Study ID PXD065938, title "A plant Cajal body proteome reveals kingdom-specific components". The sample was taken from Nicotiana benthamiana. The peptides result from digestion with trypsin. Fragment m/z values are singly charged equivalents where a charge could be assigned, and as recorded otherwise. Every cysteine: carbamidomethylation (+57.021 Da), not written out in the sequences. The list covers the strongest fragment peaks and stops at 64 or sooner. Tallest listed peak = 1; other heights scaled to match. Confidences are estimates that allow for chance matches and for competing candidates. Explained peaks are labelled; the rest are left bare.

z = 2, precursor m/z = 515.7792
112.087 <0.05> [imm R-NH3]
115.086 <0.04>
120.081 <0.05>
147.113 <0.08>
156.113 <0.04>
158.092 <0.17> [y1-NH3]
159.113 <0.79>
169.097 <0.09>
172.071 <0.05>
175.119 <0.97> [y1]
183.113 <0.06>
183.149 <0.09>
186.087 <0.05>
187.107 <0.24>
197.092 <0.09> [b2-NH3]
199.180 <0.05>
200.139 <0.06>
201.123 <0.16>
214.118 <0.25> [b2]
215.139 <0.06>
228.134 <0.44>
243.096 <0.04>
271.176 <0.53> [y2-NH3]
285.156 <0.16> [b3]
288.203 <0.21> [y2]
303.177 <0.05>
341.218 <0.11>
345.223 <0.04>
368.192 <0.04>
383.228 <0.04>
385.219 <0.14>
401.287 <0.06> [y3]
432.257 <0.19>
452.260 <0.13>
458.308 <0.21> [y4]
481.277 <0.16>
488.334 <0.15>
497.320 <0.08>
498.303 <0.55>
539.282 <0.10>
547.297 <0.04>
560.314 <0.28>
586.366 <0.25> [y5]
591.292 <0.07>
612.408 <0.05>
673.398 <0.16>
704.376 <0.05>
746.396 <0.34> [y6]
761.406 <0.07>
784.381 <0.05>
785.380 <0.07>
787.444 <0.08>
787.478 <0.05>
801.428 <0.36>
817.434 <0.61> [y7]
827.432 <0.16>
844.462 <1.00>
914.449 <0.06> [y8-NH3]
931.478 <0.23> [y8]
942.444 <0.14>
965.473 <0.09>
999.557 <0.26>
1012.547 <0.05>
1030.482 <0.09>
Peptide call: VNACQGILR
Confidence in the match: confident, 99%
Mods: only the fixed ones
Theoretical neutral mass: 1029.5389 Da
Explained intensity: 36%
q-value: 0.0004
Measured neutral mass: 1029.544 Da